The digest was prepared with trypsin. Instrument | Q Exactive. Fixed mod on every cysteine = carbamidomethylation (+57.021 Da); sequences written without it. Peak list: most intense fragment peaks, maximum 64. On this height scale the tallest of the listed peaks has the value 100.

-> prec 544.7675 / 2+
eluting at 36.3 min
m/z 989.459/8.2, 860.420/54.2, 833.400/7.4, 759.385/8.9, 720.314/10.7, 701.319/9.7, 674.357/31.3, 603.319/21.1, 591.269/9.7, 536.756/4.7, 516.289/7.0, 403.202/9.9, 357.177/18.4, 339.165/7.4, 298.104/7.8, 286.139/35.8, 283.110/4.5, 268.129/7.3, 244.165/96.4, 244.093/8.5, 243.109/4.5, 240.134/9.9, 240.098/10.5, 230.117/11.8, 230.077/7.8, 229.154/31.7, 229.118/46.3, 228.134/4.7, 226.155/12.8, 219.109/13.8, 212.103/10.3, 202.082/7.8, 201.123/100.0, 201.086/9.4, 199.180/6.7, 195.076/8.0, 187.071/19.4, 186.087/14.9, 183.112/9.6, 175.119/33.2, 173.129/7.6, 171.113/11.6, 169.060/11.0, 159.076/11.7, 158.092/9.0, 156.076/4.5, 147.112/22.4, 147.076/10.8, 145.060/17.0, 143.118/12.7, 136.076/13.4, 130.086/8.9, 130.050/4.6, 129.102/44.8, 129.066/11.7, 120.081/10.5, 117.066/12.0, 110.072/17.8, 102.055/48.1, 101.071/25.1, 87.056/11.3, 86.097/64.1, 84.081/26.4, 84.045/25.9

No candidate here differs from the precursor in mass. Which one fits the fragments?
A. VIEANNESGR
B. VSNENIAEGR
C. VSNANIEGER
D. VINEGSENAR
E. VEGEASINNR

E, VEGEASINNR. Matched fragment ions of the b and y series: 2 for A, 2 for B, 3 for C, 2 for D and 9 for E.

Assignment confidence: 0.90
Marked peaks: 84.045 [imm E-H2O] | 86.097 [imm L/I] | 87.056 [imm N] | 102.055 [imm E] | 158.092 [y1-NH3] | 175.119 [y1] | 201.123 [a2] | 229.118 [b2] | 268.129 [b3-H2O] | 286.139 [b3] | 403.202 [y3] | 516.289 [y4] | 603.319 [y5] | 674.357 [y6] | 860.420 [y8] | 989.459 [y9]